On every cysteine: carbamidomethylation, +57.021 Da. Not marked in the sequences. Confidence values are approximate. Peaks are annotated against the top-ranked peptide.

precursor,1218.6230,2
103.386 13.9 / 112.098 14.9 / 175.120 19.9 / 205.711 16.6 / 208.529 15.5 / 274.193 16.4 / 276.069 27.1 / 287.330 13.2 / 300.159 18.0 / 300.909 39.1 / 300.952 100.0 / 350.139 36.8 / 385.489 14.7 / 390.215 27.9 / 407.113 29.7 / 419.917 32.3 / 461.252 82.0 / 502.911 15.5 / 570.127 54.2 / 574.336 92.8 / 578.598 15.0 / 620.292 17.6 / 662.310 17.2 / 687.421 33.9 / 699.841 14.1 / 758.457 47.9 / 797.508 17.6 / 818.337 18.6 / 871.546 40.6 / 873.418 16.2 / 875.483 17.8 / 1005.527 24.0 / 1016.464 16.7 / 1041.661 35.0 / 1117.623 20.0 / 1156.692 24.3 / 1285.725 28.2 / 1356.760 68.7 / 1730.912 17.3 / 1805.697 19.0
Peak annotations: y1 (175.12) | y3 (390.22) | y4 (461.25) | y5 (574.34) | y6 (687.42) | y7 (758.46) | y8 (871.55) | y10 (1041.66) | y11 (1156.69) | y12 (1285.73) | y13 (1356.76) | y16 (1730.91) | b3 (350.14) | DAI internal (300.16)
Likeliest peptide: YDAIDQM[Oxidation]NLAEDGILAIIANTR - confident
Chemical formula: C104H170N28O37S
Calculated mass: 2435.2002 Da
Observed mass: 2435.231 Da
Order not fixed by the main ion series: Y1-A3, I4-Q6, M7-L9, G13-I14, N20-T21

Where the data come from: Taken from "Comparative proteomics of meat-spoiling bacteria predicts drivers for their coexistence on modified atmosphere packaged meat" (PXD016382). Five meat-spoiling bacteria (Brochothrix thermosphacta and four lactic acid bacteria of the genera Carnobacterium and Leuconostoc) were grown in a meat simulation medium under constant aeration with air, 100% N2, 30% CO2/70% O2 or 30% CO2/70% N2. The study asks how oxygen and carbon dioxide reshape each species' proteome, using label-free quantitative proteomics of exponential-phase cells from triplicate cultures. Recorded for this sample: material: bacterial cells; medium: meat simulation medium; time: exponential growth phase. Digest: trypsin. Spectra were acquired by HCD fragmentation; the instrument was Q Exactive HF-X.